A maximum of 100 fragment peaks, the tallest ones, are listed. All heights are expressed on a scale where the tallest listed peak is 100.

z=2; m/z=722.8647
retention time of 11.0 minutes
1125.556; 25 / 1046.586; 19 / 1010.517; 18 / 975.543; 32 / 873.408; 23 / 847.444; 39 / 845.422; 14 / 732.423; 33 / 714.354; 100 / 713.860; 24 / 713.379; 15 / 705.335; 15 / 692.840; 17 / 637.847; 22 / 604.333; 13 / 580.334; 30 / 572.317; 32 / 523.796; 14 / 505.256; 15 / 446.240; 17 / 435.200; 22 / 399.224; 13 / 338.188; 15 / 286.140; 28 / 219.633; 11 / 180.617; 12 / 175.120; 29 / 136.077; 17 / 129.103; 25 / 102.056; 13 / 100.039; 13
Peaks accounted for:
y1 175.120
y6 572.317
y10 1010.517
y11 1125.556
b3 435.200
b7 873.408
prec-H2O 2+ 713.860
prec-NH3 2+ 714.354
Imm-Y 136.077
Putative peptide: YRDGMHIPAASAR [high, 90%]
Modifications: none; Formula: C61H97N21O18S; Calculated monoisotopic mass: 1443.7041 Da; Mass error: +7.4 ppm; Matched intensity: 41%; Backbone bonds with an ion: 4 of 12; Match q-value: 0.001; Protein: DNA-directed RNA polymerase (DEACI_0314, A0A8S0XUS4); Residues: 442-454; Taxon: Acididesulfobacillus acetoxydans

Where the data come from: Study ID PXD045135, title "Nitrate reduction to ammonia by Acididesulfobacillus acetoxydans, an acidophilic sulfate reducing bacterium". The sample was obtained from Acididesulfobacillus acetoxydans. Sample details: strain: DSM 29876; material: cells; medium: anoxic basal medium with glycerol and yeast extract; time: mid-exponential phase; treatment: nitrate as electron acceptor (20 mM nitrate). Peptides were generated by digestion with trypsin. The instrument in this experiment was Orbitrap Exploris 480; ions were fragmented by HCD.